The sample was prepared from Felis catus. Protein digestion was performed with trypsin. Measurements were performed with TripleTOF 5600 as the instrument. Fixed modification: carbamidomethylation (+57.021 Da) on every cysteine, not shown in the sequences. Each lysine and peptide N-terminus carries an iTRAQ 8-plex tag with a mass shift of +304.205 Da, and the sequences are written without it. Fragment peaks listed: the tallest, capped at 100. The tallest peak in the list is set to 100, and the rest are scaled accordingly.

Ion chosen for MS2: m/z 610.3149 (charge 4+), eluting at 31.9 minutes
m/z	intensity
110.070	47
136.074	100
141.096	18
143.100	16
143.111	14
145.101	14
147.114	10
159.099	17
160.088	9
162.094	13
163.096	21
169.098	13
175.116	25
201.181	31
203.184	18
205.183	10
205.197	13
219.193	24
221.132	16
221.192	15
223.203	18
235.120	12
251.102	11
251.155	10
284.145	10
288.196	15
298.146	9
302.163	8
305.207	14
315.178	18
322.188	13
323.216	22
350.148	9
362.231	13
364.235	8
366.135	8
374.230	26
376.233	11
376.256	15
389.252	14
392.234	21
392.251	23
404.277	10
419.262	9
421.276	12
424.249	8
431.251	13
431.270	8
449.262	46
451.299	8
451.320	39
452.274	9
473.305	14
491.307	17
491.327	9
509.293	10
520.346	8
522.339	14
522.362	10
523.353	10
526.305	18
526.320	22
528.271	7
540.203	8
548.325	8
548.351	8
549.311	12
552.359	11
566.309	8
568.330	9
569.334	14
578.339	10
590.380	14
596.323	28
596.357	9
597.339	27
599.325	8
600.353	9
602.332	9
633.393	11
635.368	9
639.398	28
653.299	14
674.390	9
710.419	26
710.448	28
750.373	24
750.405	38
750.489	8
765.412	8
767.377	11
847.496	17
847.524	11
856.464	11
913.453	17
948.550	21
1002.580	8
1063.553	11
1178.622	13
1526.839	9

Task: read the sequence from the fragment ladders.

The 4+ precursor at m/z 610.3149 corresponds to a neutral mass of 2437.230 Da.

With water plus a proton (19.018) as the starting point, the y ladder from the C-terminus reads:
y1 175.116: +156.098 = R
y3 389.252: +214.136 = a mass that would fit L/I + T
y4 526.305: +137.053 = H
y5 639.398: +113.093 = L/I
y6 710.419: +71.021 = A
y7 847.496: +137.077 = H
y8 948.550: +101.054 = T
Between the last y ion and the whole peptide (MH+): 1489.69 = residues not identified by this step

b series from the N-terminal end, starting value H+ (1.007):
b1 392.251: +391.244 = S with the terminal +304.21
b2 449.262: +57.011 = G
b3 548.325: +99.063 = V
b4 635.368: +87.043 = S
b5 750.405: +115.037 = D
b6 913.453: +163.048 = Y

Between the cleavages of b 913.453 and y 948.550, by the precursor mass: 577.24 = residues not identified by this step

Reading, N- to C-terminus: SGVSDY[577.24]THALH[214.136]R (unresolved stretches are given as masses). L is written for L/I.

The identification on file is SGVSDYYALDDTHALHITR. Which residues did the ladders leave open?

- YALDD: calculated 577.238, observed 577.24
- IT: calculated 214.132, observed 214.136
Calculated mass 2437.218 Da; observed 2437.230 Da.

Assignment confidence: confident
Matched peaks: 110.070 (immonium H); 136.074 (immonium Y); 175.116 (y1); 322.188 (int HAL); 364.235 (int LHI); 389.252 (y3); 392.251 (b1); 421.276 (a2); 424.249 (y7(2+)); 431.251 (b2-18); 449.262 (b2); 509.293 (y4-17); 520.346 (a3); 526.305 (y4); 548.325 (b3); 635.368 (b4); 639.398 (y5); 710.419 (y6); 750.405 (b5); 847.496 (y7); 913.453 (b6); 948.550 (y8); 1063.553 (y9)